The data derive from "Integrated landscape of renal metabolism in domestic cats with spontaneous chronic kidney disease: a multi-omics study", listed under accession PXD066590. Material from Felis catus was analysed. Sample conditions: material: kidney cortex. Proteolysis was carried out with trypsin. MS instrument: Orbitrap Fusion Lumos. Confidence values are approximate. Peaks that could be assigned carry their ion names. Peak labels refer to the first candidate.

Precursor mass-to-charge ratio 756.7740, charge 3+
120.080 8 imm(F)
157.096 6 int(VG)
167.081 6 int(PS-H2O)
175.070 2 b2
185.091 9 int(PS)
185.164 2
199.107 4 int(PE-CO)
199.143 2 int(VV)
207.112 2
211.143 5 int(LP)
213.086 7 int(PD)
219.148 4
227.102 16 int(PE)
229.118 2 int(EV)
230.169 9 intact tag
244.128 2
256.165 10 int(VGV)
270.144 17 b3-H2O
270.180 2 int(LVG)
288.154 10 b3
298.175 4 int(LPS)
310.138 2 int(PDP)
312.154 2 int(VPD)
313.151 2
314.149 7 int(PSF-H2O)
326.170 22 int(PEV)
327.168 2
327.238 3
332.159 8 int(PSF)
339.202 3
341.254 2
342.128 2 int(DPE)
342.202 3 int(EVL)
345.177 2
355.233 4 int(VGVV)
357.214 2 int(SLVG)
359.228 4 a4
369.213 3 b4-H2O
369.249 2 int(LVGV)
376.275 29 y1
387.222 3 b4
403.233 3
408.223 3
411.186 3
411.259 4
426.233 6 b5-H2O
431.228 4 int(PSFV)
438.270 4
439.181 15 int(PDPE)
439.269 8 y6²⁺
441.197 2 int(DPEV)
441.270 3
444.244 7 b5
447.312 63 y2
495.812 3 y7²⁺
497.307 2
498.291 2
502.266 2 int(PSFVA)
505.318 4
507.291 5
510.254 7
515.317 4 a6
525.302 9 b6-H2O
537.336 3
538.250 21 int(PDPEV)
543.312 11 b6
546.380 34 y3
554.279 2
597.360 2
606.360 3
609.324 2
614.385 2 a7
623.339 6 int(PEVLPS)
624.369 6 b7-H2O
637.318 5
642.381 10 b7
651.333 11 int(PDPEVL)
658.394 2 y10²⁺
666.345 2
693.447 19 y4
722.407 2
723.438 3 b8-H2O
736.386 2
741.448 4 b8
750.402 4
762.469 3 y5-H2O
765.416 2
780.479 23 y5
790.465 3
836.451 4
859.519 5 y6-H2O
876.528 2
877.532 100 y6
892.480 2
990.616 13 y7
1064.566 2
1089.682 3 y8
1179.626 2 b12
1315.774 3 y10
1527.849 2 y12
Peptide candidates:
1. SSLVGVVVPDPEVLPSFVAK[+229.1629] (confidence 99%)
Calculated monoisotopic mass: 2267.2980 Da | Protein's organism: Felis catus | Precursor neutral mass: 2267.300 Da